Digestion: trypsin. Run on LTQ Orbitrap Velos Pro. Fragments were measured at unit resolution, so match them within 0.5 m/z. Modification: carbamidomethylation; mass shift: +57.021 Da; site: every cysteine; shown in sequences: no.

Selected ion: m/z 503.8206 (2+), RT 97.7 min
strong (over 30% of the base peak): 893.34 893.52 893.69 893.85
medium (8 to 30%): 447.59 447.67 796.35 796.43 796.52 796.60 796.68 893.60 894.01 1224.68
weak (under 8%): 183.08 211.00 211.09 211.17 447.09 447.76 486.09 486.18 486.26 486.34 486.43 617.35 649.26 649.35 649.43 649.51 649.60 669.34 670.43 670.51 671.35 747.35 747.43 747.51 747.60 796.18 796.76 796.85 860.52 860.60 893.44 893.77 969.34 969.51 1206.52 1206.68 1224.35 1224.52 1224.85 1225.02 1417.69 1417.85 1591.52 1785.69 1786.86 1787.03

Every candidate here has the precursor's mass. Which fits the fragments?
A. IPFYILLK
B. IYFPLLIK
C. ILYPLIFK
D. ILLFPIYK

Choice A, IPFYILLK. Matched b and y ions per candidate: 8 for A, 5 for B, 4 for C and 3 for D.

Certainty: 0.99
Ion assignments:
| m/z | ion |
|---|---|
| 211.09 | b2 |
| 447.59 | y7++ |
| 486.26 | y4 |
| 649.43 | y5 |
| 747.43 | b6 |
| 796.52 | y6 |
| 860.60 | b7 |
| 893.69 | y7 |